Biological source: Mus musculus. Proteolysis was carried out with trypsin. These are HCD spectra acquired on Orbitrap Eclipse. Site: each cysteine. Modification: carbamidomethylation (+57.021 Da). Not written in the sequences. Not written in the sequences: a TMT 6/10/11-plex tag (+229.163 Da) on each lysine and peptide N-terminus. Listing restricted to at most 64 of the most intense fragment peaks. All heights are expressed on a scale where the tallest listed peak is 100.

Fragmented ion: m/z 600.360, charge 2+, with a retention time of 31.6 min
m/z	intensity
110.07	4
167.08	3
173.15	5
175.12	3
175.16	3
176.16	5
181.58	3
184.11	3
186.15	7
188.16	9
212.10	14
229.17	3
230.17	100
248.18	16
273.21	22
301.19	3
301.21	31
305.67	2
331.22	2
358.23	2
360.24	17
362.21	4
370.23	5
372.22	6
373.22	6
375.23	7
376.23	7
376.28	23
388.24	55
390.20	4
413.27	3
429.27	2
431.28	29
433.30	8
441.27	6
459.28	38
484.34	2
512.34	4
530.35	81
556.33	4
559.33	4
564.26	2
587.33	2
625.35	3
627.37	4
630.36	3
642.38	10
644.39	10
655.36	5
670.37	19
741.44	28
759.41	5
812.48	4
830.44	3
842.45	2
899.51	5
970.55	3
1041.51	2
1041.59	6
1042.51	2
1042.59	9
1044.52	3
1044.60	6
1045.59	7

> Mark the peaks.
internal PN-CO at 184.11, internal PN at 212.10, intact tag at 230.17, a1 at 273.21, b1 at 301.21, a2 at 360.24, b2-H2O at 370.23, y1 at 376.28, b2 at 388.24, a3 at 431.28, y2 at 433.30, b3-H2O at 441.27, b3 at 459.28, y3-H2O at 512.34, y3 at 530.35, b4 at 556.33, y4-NH3 at 627.37, a5 at 642.38, y4 at 644.39, b5 at 670.37, y5 at 741.44, y6 at 812.48, y7 at 899.51

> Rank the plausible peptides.
ASAPNPGK (prob. 99%)

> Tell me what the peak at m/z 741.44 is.
The signal at m/z 741.44 is annotated y5: the last 5 residues (PNPGK), charge 1+.

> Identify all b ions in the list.
b1, b2, b3, b4 and b5.

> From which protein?
RasGAP-activating-like protein 1 (Rasal1, Q9Z268), residues 670 to 677.

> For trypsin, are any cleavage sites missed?
None present.